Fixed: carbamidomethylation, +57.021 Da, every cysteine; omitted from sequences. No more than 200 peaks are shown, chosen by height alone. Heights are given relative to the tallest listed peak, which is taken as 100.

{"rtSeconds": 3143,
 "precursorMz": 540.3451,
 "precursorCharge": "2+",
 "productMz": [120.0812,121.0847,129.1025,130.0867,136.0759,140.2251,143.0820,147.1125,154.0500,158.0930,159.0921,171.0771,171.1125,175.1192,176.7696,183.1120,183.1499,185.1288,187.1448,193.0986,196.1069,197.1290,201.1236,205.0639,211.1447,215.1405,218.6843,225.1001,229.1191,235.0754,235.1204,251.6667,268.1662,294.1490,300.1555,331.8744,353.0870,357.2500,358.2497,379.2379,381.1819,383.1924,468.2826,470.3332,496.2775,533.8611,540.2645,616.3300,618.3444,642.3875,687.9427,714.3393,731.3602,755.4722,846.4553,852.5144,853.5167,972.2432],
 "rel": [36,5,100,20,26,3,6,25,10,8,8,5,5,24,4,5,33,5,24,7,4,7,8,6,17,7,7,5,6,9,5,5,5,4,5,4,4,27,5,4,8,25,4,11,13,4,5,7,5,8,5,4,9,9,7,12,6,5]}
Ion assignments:
y(1)-H2O: 129.1025
y(1)-NH3: 130.0867
y(1): 147.1125
b(2)-NH3: 211.1447
internal PLG: 268.1662
y(3): 357.2500
y(3) iso1: 358.2497
internal PLGD: 383.1924
y(4): 470.3332
internal PLGDI: 496.2775
y(6): 642.3875
y(7): 755.4722
y(8): 852.5144
y(8) iso1: 853.5167
Peptide call: KVPLGDIPIK - confident, 99%
Elemental formula: C51H90N12O13
Calculated mass: 1078.6750 Da
Intensity explained: 43%
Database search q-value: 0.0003
Source protein: 7-carboxy-7-deazaguanine synthase (queE, B4F237)
Position in protein: 51-60
Taxon: Proteus mirabilis

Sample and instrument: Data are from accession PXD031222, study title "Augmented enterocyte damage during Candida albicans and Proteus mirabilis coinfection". The study covers Candida albicans and Proteus mirabilis HI4320. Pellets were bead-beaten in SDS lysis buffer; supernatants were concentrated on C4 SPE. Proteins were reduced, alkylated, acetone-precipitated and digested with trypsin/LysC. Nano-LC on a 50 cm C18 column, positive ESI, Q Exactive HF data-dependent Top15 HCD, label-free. Sample details: strain: HI4320; medium: KBM cell culture medium; treatment: none (unconditioned medium); time: 5 h. Proteolysis was carried out with trypsin. Note that the instrument was Q Exactive HF.